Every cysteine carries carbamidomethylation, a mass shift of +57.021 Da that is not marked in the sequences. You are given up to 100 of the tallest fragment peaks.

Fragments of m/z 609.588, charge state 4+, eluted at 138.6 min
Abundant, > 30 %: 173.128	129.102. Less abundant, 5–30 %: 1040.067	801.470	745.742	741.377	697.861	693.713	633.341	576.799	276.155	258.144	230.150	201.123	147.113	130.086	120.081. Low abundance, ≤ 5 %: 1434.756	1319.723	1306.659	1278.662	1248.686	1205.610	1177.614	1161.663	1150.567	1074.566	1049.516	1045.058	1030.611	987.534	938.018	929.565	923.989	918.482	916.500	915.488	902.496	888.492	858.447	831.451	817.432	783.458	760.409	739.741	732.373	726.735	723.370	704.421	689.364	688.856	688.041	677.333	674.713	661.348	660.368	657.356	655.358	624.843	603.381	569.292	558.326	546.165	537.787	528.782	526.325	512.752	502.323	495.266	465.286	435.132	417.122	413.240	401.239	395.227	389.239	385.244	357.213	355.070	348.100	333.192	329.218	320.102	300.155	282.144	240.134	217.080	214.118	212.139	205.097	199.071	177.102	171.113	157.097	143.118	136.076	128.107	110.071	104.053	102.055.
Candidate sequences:
- SLGVGFATRQVASMTKPTTIIEK: confident
Elemental formula: C107H183N29O33S
Calculated mass: 2434.3254 Da
Backbone bonds with an ion: 16 of 22
Neutral mass: 2434.323 Da
Ions assigned: 102.055 imm(E), 104.053 imm(M), 120.081 imm(F), 129.102 y(1)-18, 130.086 y(1)-17, 143.118 int(LG-28), 147.113 y(1), 157.097 int(GV), 171.113 int(LG), 173.128 a(2), 177.102 int(GF-28), 201.123 b(2), 205.097 int(GF), 214.118 int(GVG), 230.150 a(3), 240.134 b(3)-18, 258.144 b(3), 276.155 y(2), 282.144 int(PTT-18), 300.155 int(PTT), 329.218 a(4), 357.213 b(4), 389.239 y(3), 401.239 y(7)(2+), 413.240 int(PTTI), 465.286 y(8)(2+), 502.323 y(4), 526.325 int(PTTII), 624.843 y(11)(2+), 660.368 y(12)(2+), 693.713 y(19)(3+), 704.421 y(6), 726.735 y(20)(3+), 745.742 y(21)(3+), 783.458 y(7)-18, 801.470 y(7), 902.496 y(16)(2+), 929.565 y(8), 938.018 y(17)(2+), 1030.611 y(9), 1040.067 y(19)(2+), 1161.663 y(10), 1248.686 y(11), 1319.723 y(12)

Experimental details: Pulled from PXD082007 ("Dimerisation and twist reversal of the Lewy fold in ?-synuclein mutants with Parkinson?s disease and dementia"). Taxonomy: Homo sapiens. Recorded for this sample: material: brain; extract: sarkosyl-insoluble fraction; method: label-free LC-MS/MS, Q Exactive Plus. Digestion of the proteins employed trypsin. Tandem mass spectra were obtained by HCD.